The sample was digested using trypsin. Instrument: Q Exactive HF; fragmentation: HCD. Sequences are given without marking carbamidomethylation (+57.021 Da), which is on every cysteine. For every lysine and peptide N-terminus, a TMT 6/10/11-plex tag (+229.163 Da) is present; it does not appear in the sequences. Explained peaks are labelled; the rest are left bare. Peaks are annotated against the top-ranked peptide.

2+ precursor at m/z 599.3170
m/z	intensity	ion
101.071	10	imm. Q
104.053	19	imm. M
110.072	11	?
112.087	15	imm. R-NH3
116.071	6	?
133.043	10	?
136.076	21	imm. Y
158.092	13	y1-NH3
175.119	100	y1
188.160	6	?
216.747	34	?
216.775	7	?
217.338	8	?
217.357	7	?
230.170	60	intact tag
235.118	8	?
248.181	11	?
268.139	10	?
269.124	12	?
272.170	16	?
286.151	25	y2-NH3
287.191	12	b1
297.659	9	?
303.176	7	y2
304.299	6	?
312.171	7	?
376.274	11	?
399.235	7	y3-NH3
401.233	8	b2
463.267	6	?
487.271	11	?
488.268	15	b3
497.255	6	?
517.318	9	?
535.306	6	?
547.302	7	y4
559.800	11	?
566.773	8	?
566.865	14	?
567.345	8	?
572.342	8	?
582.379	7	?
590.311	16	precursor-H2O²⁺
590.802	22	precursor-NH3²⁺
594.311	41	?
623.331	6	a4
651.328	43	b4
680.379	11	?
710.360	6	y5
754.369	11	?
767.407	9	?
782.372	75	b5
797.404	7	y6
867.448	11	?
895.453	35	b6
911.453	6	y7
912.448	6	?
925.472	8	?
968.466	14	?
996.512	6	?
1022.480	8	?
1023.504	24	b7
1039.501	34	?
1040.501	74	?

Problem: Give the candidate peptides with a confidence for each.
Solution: GNSYMIQR
Conf.: near certain

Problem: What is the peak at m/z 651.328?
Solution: The identity of the m/z 651.328 peak is b4: the first 4 residues (GNSY), charge 1+.